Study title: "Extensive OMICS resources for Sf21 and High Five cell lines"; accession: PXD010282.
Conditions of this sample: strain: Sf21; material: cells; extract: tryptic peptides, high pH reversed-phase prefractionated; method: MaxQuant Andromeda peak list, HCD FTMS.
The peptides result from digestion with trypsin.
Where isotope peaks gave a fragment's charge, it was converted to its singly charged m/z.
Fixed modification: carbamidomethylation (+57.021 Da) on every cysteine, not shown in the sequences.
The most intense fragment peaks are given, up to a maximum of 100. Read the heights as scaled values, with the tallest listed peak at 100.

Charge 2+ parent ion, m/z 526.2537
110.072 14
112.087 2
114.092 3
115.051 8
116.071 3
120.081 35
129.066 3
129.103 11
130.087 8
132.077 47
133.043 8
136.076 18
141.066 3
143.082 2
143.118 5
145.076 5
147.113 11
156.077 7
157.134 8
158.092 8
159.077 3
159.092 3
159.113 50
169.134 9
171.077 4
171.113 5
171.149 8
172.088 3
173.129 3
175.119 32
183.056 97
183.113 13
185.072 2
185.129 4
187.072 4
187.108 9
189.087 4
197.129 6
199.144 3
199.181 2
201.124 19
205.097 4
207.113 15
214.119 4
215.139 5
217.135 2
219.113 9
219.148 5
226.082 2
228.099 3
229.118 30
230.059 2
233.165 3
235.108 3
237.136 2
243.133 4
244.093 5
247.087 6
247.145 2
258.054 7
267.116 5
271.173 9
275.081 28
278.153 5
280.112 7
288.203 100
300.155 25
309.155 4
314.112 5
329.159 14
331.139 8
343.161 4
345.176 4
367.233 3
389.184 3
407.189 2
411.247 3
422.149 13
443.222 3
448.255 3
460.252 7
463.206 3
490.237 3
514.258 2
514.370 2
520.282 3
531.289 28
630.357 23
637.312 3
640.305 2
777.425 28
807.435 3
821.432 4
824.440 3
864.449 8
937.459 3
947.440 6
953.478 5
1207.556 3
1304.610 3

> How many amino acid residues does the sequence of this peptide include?
Residues: 9.

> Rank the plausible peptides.
NCFVAGDIR (very high)

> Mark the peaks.
112.087 Imm-R-17; 120.081 Imm-F; 133.043 Imm-C(cam); 158.092 y1-17; 175.119 y1; 244.093 internal AGD; 247.087 a2; 258.054 b2-17; 271.173 y2-17; 275.081 b2; 288.203 y2; 343.161 internal VAGD; 422.149 b3; 443.222 y4-17; 460.252 y4; 514.258 y5-17; 531.289 y5; 630.357 y6; 777.425 y7; 937.459 y8

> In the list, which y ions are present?
y1, y2, y4, y5, y6, y7 and y8.

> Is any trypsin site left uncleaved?
It has none.

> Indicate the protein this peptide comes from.
Hemolin (LOC118266710, A0A9R0D0U6, Spodoptera frugiperda), residues 960 to 968; number of other genes with the same peptide: 2.